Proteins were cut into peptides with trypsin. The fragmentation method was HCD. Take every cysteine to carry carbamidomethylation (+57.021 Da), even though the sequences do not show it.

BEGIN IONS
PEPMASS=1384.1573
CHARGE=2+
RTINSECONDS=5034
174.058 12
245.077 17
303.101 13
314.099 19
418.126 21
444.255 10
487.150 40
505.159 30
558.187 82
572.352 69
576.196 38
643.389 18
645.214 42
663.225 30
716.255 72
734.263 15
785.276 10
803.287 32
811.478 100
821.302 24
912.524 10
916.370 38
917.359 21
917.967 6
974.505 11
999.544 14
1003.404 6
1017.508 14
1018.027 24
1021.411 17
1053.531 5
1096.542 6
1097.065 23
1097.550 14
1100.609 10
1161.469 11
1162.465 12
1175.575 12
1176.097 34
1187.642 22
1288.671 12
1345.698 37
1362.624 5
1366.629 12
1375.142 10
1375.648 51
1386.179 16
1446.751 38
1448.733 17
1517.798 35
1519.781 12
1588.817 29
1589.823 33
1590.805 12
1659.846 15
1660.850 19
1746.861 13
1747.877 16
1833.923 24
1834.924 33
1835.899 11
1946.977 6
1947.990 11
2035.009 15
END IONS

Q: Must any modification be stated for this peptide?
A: Yes. The peptide carries the following: acetylation on the N-terminus.

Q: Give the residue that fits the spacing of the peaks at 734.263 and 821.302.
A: Observed difference: 87.039. Matching residue: serine (S). Residue mass: 87.032.

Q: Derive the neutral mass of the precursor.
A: 2766.300 Da, i.e. (m/z − 1.00728) × 2.

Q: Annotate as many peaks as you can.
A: 811.478 y8; 558.187 b5-H2O; 716.255 b7-H2O; 572.352 y5; 1375.648 parent-NH3 2+; 645.214 b6-H2O; 487.150 b4-H2O; 576.196 b5; 916.370 b9-H2O; 1446.751 y15; 1345.698 y14; 1517.798 y16; 1834.924 y20 isotope; 1589.823 y17 isotope; 803.287 b8-H2O; 663.225 b6; 505.159 b4; 1588.817 y17; 1833.923 y20; 821.302 b8; 1187.642 y12; 418.126 b3; 1660.850 y18 isotope; 643.389 y6; 245.077 internal ED; 1021.411 b10; 1659.846 y18; 734.263 b7; 1017.508 y22 2+; 999.544 y10; 303.101 b2; 174.058 b1; 1288.671 y13; 1162.465 b12-H2O isotope; 1175.575 y26 2+; 1947.990 y21 isotope; 1161.469 b12-H2O; 912.524 y9; 1100.609 y11; 1375.142 parent-H2O 2+; 1096.542 y24 2+; 1946.977 y21; 1003.404 b10-H2O

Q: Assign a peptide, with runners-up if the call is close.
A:
1) (ac)-MEDSASASLSSAAATGTSTSTPAAPTARK [99%]

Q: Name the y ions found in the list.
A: y5, y6, y8, y9, y10, y11, y12, y13, y14, y15, y16, y17, y18, y20, y21, y22, y24 and y26.

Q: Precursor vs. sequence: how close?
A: Theoretical m/z = 1384.1562, thus error = +0.8 ppm.

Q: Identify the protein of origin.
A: Ribosomal L1 domain-containing protein 1 (RSL1D1, O76021), residues 1 to 29.